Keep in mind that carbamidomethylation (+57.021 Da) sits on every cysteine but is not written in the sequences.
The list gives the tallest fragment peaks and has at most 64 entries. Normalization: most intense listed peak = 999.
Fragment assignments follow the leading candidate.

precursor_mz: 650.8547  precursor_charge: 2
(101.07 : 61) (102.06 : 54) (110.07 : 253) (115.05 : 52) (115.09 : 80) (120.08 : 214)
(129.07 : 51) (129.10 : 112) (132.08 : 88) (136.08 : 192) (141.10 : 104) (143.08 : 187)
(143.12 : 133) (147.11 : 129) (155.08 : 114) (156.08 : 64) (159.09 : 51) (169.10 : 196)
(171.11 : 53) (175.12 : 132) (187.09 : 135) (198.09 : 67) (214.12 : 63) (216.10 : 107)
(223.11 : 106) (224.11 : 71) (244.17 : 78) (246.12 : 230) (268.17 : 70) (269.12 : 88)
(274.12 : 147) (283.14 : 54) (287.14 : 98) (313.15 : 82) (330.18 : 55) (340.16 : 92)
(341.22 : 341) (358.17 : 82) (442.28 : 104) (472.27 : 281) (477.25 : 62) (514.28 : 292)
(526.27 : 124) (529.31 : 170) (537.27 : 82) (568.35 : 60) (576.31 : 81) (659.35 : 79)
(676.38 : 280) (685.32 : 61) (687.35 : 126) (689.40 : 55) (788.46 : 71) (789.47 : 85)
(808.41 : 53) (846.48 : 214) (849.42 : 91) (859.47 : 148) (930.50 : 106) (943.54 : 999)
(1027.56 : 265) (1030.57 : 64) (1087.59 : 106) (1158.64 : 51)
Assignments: y1 +R at 175.12, y4 +PVA at 442.28, y5 +S at 529.31, y6 +F at 676.38, y7 +L at 789.47, y8 +G at 846.48, y9 +P at 943.54, y9++ at 472.27, y10 +S at 1030.57, y11 +G at 1087.59, y12 +A at 1158.64, b2 +AA at 143.08, b3 +A at 214.12, b5 +GS at 358.17, y6-NH3 at 659.35, b5-H2O at 340.16, a2 at 115.09, a5 at 330.18, AGS-H2O internal at 198.09, AGS internal at 216.10, PGL internal at 268.17, AAGS internal at 287.14, AGSP internal at 313.15, immonium F at 120.08
Plausible peptides:
- AAAGSPGLFSPVAR, secure, 99%
Calculated monoisotopic mass: 1299.6935 Da; Mass error: +1.0 ppm; Protein: Nuclear pore complex protein Nup133 (NUP133, A0A8V0Y4X5); Position in protein: 69-82; Taxon: Gallus gallus; Measured neutral mass: 1299.695 Da; Termini: one end was not made by the enzyme; Residues the ladder does not order: P11-A13

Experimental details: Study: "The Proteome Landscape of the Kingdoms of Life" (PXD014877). Automated in-StageTip (PreOmics iST) lysis, reduction and alkylation at 95 °C, trypsin/LysC digestion; eukaryotic peptides fractionated into 8 high-pH reversed-phase fractions; nanoLC on uPAC micropillar columns, label-free DDA on Q Exactive HF-X. Sample conditions: organism: Gallus gallus; fraction: high-pH fraction 7. The peptides result from digestion with trypsin. The peptide ions were fragmented by HCD.